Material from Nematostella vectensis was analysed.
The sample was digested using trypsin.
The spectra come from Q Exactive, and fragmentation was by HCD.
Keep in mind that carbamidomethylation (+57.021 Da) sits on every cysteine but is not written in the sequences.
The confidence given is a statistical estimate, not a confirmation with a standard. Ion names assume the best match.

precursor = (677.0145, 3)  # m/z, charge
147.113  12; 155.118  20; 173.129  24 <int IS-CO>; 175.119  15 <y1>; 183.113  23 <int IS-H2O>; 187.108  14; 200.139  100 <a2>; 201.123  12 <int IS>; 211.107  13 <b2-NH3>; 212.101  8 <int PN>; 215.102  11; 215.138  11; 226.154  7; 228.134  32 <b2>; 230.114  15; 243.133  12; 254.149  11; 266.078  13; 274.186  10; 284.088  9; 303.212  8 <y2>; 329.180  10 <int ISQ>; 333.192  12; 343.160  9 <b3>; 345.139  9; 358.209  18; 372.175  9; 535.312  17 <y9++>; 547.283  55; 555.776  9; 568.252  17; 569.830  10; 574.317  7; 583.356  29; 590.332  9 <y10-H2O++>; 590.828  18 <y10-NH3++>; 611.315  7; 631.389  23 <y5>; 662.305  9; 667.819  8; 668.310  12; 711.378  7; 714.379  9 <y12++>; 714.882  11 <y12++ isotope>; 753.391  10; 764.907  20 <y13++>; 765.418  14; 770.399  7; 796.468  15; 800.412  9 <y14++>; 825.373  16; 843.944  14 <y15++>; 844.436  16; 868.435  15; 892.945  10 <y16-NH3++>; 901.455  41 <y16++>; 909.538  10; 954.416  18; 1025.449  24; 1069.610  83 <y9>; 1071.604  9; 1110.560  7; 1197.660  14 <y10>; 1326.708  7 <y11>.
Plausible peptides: {"NLDSATTEQPNNISQIKR": "99%"}
Mods: none
Precursor mass error: -0.9 ppm
Intensity explained: 51%
Bond coverage: 11 of 17
Taxon: Nematostella vectensis
Measured neutral mass: 2028.022 Da
Residues whose order the peaks leave open: N1-L2, P10-I13, S14-I16